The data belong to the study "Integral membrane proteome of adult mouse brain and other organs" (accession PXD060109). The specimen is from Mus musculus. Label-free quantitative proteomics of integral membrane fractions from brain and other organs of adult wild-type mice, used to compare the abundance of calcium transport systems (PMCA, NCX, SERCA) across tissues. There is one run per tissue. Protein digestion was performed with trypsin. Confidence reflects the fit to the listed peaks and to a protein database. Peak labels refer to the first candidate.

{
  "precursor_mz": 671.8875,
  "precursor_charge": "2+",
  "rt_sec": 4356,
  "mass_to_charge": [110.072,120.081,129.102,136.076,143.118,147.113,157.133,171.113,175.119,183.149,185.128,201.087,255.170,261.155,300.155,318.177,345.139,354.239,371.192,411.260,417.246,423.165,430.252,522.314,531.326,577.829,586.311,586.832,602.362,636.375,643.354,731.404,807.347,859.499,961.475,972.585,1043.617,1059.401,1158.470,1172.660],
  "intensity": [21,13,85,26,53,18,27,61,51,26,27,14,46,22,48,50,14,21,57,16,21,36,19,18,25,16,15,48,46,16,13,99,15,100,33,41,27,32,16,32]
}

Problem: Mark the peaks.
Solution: y1 = 175.119, y5 = 531.326, y6 = 602.362, y7 = 731.404, y8 = 859.499, y8++ = 430.252, y9 = 972.585, y10 = 1043.617, y10++ = 522.314, y11 = 1172.660, y11++ = 586.832, y12++ = 636.375, b2 = 171.113, b3 = 300.155, b4 = 371.192, y11-H2O++ = 577.829, a2 = 143.118, internal-AL-CO = 157.133, internal-AL = 185.128, internal-EA = 201.087, internal-EAGS = 345.139

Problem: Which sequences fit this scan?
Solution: AVEALKEAGSIVR
Posterior probability: 99%

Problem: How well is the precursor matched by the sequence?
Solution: From the calculated m/z, 671.8881, an error of -0.9 ppm follows.